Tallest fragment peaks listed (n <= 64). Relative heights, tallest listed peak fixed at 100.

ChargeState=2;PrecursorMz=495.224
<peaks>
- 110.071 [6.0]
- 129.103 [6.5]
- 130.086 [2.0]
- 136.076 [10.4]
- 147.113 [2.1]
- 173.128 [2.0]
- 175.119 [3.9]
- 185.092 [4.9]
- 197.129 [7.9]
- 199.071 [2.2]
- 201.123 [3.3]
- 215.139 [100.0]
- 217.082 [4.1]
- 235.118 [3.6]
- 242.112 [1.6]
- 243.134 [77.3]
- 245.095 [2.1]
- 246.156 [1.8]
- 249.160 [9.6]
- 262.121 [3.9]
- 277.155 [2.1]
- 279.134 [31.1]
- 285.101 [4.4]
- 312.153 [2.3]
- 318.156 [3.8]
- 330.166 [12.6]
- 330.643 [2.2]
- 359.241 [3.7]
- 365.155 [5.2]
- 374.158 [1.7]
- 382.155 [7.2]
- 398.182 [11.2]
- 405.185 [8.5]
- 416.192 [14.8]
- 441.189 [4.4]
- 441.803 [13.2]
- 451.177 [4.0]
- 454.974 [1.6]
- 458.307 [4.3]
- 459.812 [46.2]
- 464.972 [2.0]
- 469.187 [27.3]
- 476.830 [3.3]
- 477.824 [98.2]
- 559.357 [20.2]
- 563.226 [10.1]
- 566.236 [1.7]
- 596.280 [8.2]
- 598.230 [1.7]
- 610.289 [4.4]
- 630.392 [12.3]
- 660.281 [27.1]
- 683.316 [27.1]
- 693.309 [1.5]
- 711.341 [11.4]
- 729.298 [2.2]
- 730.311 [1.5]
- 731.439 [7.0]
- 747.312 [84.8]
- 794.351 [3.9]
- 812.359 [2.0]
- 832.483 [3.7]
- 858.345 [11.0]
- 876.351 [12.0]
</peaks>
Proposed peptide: IESPM[Oxidation]HPY [near certain]
Formula: C44H64N10O14S
Calculated mass: 988.4324 Da
Share of listed intensity explained: 63%
From protein: ATP-dependent zinc metalloprotease YME1L1 (YME1L1, Q96TA2)
Position in protein: 448-455
Organism: Homo sapiens
Neutral mass: 988.433 Da
Stretches of unproven order: P7-Y8
Peak identities:
mz,ion
215.139,a2
747.312,y6
243.134,b2
279.134,y2
469.187,internal-SPM[Oxidation]H
683.316,y6-CH4SO
660.281,y5
416.192,y3
330.166,b3
876.351,y7
398.182,y3-H2O
858.345,y7-H2O
136.076,immonium Y
563.226,y4
596.280,y5-CH4SO
382.155,internal-PM[Oxidation]H
110.071,immonium H
365.155,y6-H2O++
185.092,internal-SP
285.101,internal-M[Oxidation]H
217.082,internal-ES
235.118,internal-HP
312.153,b3-H2O
330.643,y5++
199.071,internal-ES-H2O
729.298,y6-H2O
245.095,internal-PM[Oxidation]
812.359,y7-CH4SO
374.158,y6++
693.309,b6-H2O

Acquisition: Taxonomy: Homo sapiens. Fragmentation mode: HCD.